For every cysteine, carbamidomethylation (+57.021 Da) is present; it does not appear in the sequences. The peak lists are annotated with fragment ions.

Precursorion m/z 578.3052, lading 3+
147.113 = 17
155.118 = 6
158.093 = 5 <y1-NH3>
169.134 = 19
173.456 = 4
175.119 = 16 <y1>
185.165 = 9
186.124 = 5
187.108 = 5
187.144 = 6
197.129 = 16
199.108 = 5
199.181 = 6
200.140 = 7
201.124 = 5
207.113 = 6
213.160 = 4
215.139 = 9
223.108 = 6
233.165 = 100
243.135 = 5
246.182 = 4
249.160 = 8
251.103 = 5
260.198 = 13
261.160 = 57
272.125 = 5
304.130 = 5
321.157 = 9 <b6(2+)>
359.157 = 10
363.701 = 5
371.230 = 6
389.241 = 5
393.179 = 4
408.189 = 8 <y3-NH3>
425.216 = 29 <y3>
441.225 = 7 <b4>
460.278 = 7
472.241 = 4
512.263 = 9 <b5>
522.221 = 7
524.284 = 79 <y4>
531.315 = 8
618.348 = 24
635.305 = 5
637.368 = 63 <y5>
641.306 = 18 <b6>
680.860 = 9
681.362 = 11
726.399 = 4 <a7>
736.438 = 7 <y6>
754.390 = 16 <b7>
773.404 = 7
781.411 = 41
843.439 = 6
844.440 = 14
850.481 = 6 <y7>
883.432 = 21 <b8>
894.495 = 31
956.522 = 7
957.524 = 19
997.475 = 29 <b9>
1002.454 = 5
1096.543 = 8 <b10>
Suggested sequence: FGVHAELENVIVSYR
Estimated confidence: almost certain, 99%
Also possible: n/a
Mods: none
Formula: C79H121N21O23
Precursor mass error: -0.4 ppm
Protein: Elongation factor G (fusA, D5REM4)
Position in protein: 466-480
Neutral mass: 1731.894 Da
Stretches of unproven order: F1-H4, S13-Y14
Another precursor seems to contribute: FLIYSAAELK [z=2] - y1 147.11, y2 260.20, b2 261.16, y3 389.24, y4 460.28, y5 531.32, y6 618.35, y7 781.41, y8 894.50

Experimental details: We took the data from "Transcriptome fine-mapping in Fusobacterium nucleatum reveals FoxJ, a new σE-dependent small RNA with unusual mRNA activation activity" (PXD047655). The material is from Fusobacterium nucleatum subsp. nucleatum ATCC 23726. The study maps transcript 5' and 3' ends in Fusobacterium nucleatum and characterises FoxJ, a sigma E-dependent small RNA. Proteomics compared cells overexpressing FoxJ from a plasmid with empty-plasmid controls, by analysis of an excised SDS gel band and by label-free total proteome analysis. Gel band excision with in-gel trypsin digestion, or reduction/alkylation, acetone precipitation, Lys-C/trypsin digestion of total protein; nanoLC-MS/MS on Orbitrap Fusion ETD with EASY-nLC 1000; MaxQuant label-free quantification. Experimental condition: strain: ATCC 23726; material: cells; genome: NZ_CP028109.1. Protein digestion was performed with trypsin. These are HCD spectra acquired on Orbitrap Fusion.